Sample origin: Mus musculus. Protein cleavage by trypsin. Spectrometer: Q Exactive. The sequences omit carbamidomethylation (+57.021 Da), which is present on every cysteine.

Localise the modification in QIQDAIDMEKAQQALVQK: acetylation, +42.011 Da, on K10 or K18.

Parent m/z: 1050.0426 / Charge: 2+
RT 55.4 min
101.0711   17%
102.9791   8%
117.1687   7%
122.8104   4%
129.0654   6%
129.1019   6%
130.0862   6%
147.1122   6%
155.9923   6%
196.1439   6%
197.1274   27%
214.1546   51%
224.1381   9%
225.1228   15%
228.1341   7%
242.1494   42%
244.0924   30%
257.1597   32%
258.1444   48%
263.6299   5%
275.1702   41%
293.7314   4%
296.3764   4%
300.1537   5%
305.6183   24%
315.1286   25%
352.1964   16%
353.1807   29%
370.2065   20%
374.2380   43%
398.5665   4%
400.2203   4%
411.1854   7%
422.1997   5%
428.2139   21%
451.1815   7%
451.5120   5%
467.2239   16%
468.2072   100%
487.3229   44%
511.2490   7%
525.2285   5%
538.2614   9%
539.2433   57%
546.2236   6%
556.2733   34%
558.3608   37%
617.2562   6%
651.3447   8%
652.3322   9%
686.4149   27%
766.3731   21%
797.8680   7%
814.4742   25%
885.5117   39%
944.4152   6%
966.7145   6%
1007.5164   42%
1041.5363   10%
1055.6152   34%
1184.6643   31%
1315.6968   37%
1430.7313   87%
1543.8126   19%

The site is K10: QIQDAIDMEK[Acetyl]AQQALVQK. y2+ at 275.1702, y3+ at 374.2380 and y4+ at 487.3229: consistent with K10, not with K18.

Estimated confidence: 99%
Annotated peaks:
147.1122  y1+
275.1702  y2+
374.2380  y3+
487.3229  y4+
558.3608  y5+
686.4149  y6+
814.4742  y7+
885.5117  y8+
1055.6152  y9+
1184.6643  y10+
1315.6968  y11+
1430.7313  y12+
1543.8126  y13+
242.1494  b2+
370.2065  b3+
556.2733  b5+
129.1019  y1-H2O+
130.0862  y1-NH3+
257.1597  y2-H2O+
258.1444  y2-NH3+
224.1381  b2-H2O+
225.1228  b2-NH3+
352.1964  b3-H2O+
353.1807  b3-NH3+
467.2239  b4-H2O+
468.2072  b4-NH3+
538.2614  b5-H2O+
539.2433  b5-NH3+
651.3447  b6-H2O+
652.3322  b6-NH3+
766.3731  b7-H2O+
797.8680  b14-H2O++
101.0711  a1+
214.1546  a2+
1041.5363  precursor-NH3++
228.1341  internal-VQ
244.0924  internal-QD
300.1537  internal-EK[Acetyl]
315.1286  internal-QDA
428.2139  internal-IQDA
546.2236  internal-DMEK[Acetyl]